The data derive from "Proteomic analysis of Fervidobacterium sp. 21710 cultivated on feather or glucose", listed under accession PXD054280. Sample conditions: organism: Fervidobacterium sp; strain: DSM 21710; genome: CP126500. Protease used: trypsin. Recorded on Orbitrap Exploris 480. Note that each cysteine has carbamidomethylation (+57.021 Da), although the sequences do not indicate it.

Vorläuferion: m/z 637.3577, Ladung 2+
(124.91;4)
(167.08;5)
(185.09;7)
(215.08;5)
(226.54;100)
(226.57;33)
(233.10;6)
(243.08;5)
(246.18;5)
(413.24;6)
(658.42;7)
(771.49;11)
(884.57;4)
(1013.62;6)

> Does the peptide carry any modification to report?
No, none.

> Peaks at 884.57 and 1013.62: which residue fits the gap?
Subtraction gives 129.05, which matches the residue mass of glutamate (E) (129.04).

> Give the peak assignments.
246.18 [y(2) +VK], 658.42 [y(6)], 771.49 [y(7) +I], 884.57 [y(8) +I], 1013.62 [y(9) +E], 243.08 [b(2)-H2O], 233.10 [a(2)], 413.24 [int(IIAD)]

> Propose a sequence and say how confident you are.
EMEIIADLIVK [99%]

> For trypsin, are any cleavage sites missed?
It has none.

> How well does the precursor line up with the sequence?
theoretical_mz=637.3572; error=+0.7 ppm.